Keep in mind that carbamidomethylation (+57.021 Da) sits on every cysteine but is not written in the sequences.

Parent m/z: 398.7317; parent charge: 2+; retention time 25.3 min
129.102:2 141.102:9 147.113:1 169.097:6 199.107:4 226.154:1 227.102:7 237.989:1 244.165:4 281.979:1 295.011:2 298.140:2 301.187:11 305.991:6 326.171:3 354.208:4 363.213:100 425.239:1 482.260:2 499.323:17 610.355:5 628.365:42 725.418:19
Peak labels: {"147.11": "y1", "244.17": "y2", "301.19": "y3", "499.32": "y5", "628.37": "y6", "725.42": "y7", "363.21": "y7 2+", "169.10": "b2", "298.14": "b3", "129.10": "y1-H2O", "226.15": "y2-H2O", "610.36": "y6-H2O", "354.21": "y7-H2O 2+", "141.10": "a2", "199.11": "int(PE-CO)", "227.10": "int(PE)", "326.17": "int(PEV)", "425.24": "int(PEVV)", "482.26": "int(PEVVG)"}
Best hit: APEVVGPK, secure, 99%
Monoisotopic mass: 795.4491 Da | Intensity explained: 96% | Backbone bonds with an ion: 6 of 7 | Organism: Homo sapiens | Observed mass: 795.449 Da | Order not fixed by the main ion series: none

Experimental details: The specimen is from Homo sapiens. Dissociation method: HCD.